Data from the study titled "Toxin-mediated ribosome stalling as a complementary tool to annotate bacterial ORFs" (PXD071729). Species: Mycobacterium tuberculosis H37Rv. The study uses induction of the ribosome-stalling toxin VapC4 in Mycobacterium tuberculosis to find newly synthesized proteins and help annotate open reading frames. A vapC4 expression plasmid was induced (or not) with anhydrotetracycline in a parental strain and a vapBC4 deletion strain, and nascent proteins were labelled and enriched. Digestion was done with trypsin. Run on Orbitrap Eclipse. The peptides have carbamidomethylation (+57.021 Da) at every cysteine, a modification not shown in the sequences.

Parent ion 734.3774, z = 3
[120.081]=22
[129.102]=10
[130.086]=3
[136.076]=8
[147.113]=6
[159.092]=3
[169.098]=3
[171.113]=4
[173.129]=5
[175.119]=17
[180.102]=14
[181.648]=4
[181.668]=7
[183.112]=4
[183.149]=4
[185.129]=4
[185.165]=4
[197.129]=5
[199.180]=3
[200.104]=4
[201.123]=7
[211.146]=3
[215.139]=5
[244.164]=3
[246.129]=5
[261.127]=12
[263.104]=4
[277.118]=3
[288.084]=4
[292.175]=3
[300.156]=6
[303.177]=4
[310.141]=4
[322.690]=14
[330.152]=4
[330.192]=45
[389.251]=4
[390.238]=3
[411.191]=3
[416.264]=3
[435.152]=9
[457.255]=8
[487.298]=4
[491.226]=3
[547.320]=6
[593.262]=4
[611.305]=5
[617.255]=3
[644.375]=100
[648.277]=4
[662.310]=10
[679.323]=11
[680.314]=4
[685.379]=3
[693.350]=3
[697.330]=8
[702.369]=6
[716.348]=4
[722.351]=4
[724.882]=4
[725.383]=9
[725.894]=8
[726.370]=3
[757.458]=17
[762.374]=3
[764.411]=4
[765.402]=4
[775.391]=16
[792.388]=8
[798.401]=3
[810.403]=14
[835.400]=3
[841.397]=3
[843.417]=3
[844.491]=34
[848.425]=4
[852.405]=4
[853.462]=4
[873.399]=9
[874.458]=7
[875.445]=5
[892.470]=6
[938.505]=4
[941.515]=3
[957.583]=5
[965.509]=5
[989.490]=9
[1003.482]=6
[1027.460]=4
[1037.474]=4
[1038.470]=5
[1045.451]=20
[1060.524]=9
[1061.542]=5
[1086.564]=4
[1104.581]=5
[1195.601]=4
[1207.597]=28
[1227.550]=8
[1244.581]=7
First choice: QAPPDTSLFDGDLSLPSATLR [90%]
Modifications: none
Molecular formula: C96H153N25O34
Precursor mass error: +4.2 ppm
Matched intensity: 35%
Bond coverage: 9 of 20
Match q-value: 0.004
Species: Mycobacterium tuberculosis
Measured neutral mass: 2200.110 Da
Peak identities: 644.38 is y6, 844.49 is y8, 120.08 is immonium F, 175.12 is y1, 757.46 is y7, 810.40 is b8, 322.69 is y6^2, 435.15 is internal FDGD, 792.39 is b8-H2O, 547.32 is y5, 957.58 is y9, 611.31 is internal PPDTSL, 389.25 is y3, 593.26 is b6-NH3, 310.14 is internal PPD, 288.08 is internal DGD, 200.10 is b2, 411.19 is internal PPDT, 491.23 is b5-H2O